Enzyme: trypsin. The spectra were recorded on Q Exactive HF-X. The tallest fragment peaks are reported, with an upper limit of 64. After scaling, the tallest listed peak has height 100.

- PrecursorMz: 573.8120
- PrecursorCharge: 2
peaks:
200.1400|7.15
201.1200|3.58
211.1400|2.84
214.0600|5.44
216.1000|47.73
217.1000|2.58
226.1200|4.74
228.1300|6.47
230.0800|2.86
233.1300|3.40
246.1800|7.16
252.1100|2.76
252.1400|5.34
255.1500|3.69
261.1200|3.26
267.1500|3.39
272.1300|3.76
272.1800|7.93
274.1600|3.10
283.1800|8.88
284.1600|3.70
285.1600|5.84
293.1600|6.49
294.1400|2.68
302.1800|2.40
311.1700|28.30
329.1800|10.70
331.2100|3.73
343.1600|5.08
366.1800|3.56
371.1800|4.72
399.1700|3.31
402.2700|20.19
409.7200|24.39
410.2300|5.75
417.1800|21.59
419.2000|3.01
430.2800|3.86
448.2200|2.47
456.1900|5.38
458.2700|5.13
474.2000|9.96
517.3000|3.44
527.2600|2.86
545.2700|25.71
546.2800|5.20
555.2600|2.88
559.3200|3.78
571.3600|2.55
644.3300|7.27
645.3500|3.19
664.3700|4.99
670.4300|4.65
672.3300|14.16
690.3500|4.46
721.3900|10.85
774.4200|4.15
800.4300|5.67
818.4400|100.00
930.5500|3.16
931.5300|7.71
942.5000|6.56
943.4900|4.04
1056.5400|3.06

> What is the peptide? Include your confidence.
NTIPGFDGVVK
Estimated probability: 0.99

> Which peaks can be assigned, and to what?
216.1000 b_2; 246.1800 y_2; 311.1700 b_3-H2O; 329.1800 b_3; 402.2700 y_4; 409.7200 y_8^2+; 417.1800 int PGFD; 474.2000 int PGFDG; 517.3000 y_5; 664.3700 y_6; 721.3900 y_7; 800.4300 y_8-H2O; 818.4400 y_8; 931.5300 y_9